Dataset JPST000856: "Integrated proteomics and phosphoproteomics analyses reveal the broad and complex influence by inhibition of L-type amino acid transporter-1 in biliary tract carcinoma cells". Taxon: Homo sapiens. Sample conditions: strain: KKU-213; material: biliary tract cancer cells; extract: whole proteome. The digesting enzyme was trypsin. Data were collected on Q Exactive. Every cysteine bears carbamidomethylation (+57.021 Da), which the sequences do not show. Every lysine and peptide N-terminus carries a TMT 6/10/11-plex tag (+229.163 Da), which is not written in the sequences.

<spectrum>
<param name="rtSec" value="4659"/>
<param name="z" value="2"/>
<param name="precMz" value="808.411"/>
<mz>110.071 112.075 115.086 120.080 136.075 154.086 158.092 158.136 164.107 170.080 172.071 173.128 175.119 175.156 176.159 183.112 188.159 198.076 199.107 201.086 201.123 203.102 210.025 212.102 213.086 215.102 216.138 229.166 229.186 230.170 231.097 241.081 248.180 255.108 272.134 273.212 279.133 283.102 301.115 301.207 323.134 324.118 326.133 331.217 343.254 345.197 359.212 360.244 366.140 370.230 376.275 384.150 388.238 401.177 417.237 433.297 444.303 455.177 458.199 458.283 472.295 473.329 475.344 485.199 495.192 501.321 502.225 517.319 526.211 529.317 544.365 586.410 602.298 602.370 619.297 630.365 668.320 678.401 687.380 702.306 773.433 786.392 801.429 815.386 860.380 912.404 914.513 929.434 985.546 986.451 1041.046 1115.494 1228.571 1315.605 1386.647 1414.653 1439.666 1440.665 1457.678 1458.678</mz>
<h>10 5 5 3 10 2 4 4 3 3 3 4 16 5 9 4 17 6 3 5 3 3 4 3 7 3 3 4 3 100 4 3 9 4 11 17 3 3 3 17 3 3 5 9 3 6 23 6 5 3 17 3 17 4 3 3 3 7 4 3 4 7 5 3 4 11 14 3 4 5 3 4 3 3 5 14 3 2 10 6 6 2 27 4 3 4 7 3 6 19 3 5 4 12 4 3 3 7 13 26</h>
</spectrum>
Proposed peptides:
#1 ASLEGNLAETEN(-17.03)R (75%)
Neutral mass: 1614.807 Da
What each peak is: 158.09 y1-NH3, 175.12 y1, 230.17 intact tag, 255.11 y2-NH3, 272.13 y2, 273.21 a1, 283.10 internal EGN-H2O, 301.12 internal EGN, 301.21 b1, 360.24 a2, 370.23 b2-H2O, 384.15 y3-NH3, 388.24 b2, 401.18 y3, 473.33 a3, 485.20 y4-NH3, 501.32 b3, 502.23 y4, 602.37 a4, 630.37 b4, 687.38 b5, 702.31 y6, 773.43 a6, 801.43 b6, 815.39 y7, 912.40 y8-NH3, 914.51 b7, 929.43 y8, 985.55 b8, 986.45 y9, 1115.49 y10, 1228.57 y11, 1315.61 y12